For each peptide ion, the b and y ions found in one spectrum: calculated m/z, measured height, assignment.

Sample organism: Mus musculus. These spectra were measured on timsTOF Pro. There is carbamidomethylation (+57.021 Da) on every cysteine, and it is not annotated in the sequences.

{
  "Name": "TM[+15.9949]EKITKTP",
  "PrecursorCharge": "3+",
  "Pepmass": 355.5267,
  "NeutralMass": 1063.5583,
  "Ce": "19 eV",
  "moz": [378.133,408.745,424.731,446.261,482.263,506.228,559.345,619.312,848.455],
  "i": [57,77,100,48,85,67,65,47,33],
  "annotation": ["b3","y7^2+","b7^2+","y4","y8^2+","b4","y5","b5","b7"]
}

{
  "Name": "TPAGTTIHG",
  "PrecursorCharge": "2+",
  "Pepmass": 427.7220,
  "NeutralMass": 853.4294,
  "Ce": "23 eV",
  "moz": [326.182,427.230,428.214,528.278,529.262,585.299,642.346,656.336,753.389],
  "i": [36,19,46,25,19,76,55,100,22],
  "annotation": ["y3","y4","b5","y5","b6","y6","b7","y7","y8"]
}

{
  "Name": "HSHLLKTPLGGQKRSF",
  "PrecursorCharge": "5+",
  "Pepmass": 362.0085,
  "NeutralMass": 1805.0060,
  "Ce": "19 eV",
  "moz": [333.190,361.701,362.157,390.212,409.219,409.238,446.754,475.241,495.280,537.314,588.325,635.357,665.373,716.420,722.394,779.416,892.500],
  "i": [33,96,53,100,69,48,83,59,46,85,43,22,76,46,49,93,24],
  "annotation": ["y5^2+","y6^2+","b3","y7^2+","y3","b7^2+","y8^2+","b4","y9^2+","y4","b5","b12^2+","y5","b6","y6","y7","y8"]
}

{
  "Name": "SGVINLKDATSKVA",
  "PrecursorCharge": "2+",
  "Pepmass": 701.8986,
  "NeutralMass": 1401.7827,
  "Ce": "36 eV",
  "moz": [317.218,357.213,576.335,584.340,691.362,712.435,819.457,827.462,932.541,999.547,1046.584,1086.579],
  "i": [100,88,50,9,14,46,52,73,46,68,49,41],
  "annotation": ["y3","b4","y6","b6","y7","b7","y8","b8","y9","b10","y10","b11"]
}

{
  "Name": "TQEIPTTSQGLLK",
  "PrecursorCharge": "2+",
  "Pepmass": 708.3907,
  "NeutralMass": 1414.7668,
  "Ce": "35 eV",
  "moz": [359.156,430.302,472.240,746.441,847.488,944.541,1057.625],
  "i": [100,85,36,68,21,52,19],
  "annotation": ["b3","y4","b4","y7","y8","y9","y10"]
}

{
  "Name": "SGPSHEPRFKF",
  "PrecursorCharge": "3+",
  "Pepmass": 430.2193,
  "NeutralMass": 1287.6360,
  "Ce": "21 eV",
  "moz": [298.127,347.705,412.227,441.250,480.756,524.272,562.286,572.799,595.247,601.309,694.404,823.446,960.505,995.469,1047.537],
  "i": [46,39,45,20,55,79,43,62,38,100,62,29,14,26,16],
  "annotation": ["b6^2+","y5^2+","y6^2+","y3","y7^2+","y8^2+","b10^2+","y9^2+","b6","y10^2+","y5","y6","y7","b9","y8"]
}

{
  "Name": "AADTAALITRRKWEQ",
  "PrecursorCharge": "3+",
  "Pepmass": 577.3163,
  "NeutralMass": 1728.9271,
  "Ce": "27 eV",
  "moz": [430.193,558.817,650.878,686.396,727.915,736.920,792.436,794.434,828.446,829.952],
  "i": [46,9,63,71,26,58,30,100,42,96],
  "annotation": ["b5","y8^2+","y10^2+","y11^2+","b13^2+","y12^2+","b14^2+","y13^2+","b9","y14^2+"]
}

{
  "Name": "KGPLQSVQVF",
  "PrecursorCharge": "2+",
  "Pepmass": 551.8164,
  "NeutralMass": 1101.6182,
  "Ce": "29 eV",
  "moz": [393.213,524.319,611.351,710.420,820.456,838.478,917.509,937.547],
  "i": [25,35,46,73,5,100,21,66],
  "annotation": ["y3","b5","b6","b7","y7","b8","y8","b9"]
}

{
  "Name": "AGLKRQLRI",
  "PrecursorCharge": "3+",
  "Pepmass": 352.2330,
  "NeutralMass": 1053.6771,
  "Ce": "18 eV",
  "moz": [343.227,401.287,407.275,463.817,492.327,529.346],
  "i": [19,12,57,27,100,11],
  "annotation": ["y5^2+","y3","y6^2+","y7^2+","y8^2+","y4"]
}

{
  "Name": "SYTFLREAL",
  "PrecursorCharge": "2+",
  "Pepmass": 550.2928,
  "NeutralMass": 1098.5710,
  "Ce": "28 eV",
  "moz": [352.150,488.283,499.219,601.367,612.303,748.435,768.404,849.483,897.446,968.484],
  "i": [42,24,18,42,24,51,23,100,20,30],
  "annotation": ["b3","y4","b4","y5","b5","y6","b6","y7","b7","b8"]
}

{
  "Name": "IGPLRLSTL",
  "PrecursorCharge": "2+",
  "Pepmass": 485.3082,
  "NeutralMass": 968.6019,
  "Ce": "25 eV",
  "moz": [537.351,589.367,650.435,702.451,799.504,838.515,856.525],
  "i": [21,50,100,63,66,11,63],
  "annotation": ["b5","y5","b6","y6","y7","b8","y8"]
}

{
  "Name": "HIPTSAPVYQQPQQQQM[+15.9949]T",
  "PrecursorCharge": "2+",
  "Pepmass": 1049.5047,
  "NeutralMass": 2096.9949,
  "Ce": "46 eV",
  "moz": [395.159,449.251,523.218,607.320,651.277,779.335,803.441,876.388,966.504,1004.447,1094.563],
  "i": [16,76,70,82,81,100,70,87,85,16,43],
  "annotation": ["y3","b4","y4","b6","y5","y6","b8","y7","b9","y8","b10"]
}

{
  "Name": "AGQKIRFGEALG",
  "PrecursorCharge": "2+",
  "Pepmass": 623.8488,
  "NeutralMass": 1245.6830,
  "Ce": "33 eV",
  "moz": [385.219,498.303,593.293,654.405,749.394,801.473,858.494,862.478,987.537,990.573,1058.574],
  "i": [64,100,81,37,66,49,40,19,64,45,30],
  "annotation": ["b4","b5","y6","b6","y7","b7","b8","y8","b9","y9","b10"]
}

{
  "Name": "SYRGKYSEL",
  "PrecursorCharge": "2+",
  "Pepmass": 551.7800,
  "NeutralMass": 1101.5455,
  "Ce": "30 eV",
  "moz": [348.177,407.204,464.225,511.240,592.320,696.356,755.383,842.416,852.457,971.458,1015.521],
  "i": [93,45,33,32,100,38,32,50,52,40,51],
  "annotation": ["y3","b3","b4","y4","b5","y6","b6","b7","y7","b8","y8"]
}